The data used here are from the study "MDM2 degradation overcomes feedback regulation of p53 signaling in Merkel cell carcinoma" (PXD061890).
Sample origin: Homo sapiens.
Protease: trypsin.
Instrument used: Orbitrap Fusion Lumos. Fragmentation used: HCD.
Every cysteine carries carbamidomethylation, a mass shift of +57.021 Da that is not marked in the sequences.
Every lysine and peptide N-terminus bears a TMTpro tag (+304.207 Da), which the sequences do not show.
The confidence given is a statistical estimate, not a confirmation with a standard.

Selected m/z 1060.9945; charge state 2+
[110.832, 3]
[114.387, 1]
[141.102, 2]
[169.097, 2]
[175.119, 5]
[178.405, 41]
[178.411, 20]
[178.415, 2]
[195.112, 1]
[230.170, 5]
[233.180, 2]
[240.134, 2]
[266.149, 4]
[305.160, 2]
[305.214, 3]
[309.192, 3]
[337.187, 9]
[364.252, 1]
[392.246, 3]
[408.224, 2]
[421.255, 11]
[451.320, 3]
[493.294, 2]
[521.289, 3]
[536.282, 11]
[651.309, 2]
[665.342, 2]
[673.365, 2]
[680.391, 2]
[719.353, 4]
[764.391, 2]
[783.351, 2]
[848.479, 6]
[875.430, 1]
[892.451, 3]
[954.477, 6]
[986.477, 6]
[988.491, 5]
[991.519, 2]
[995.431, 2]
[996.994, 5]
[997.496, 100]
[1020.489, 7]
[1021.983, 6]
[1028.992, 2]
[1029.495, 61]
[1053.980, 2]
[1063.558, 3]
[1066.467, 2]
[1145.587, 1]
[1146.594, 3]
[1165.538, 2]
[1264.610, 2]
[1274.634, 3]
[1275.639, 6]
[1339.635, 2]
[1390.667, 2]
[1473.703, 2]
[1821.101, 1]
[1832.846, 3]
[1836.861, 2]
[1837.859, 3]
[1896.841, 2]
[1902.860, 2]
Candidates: {"SEM(+15.99)DEM(+15.99)AVQLDDVFR": "very likely"}
Modified residues: oxidation on M3 and oxidation on M6
Chemical formula: C82[13C]7H142N20[15N]2O33S2
Monoisotopic mass: 2119.9727 Da
Species: Homo sapiens
Precursor neutral mass: 2119.974 Da
Residues whose order the peaks leave open: M3-D4, E5-A7, V13-F14
Assignments:
* 175.119 = y1+
* 305.160 = y2-NH3+
* 305.214 = intact tag
* 364.252 = a1+
* 392.246 = b1+
* 421.255 = y3+
* 493.294 = a2+
* 521.289 = b2+
* 536.282 = y4+
* 651.309 = y5+
* 719.353 = b4-CH4SO+
* 764.391 = y6+
* 783.351 = b4+
* 875.430 = y7-NH3+
* 892.451 = y7+
* 991.519 = y8+
* 995.431 = b6-CH4SO+
* 1028.992 = parent-CH4SO++
* 1066.467 = b7-CH4SO+
* 1145.587 = y10-CH4SO+
* 1165.538 = b8-CH4SO+
* 1274.634 = y11-CH4SO+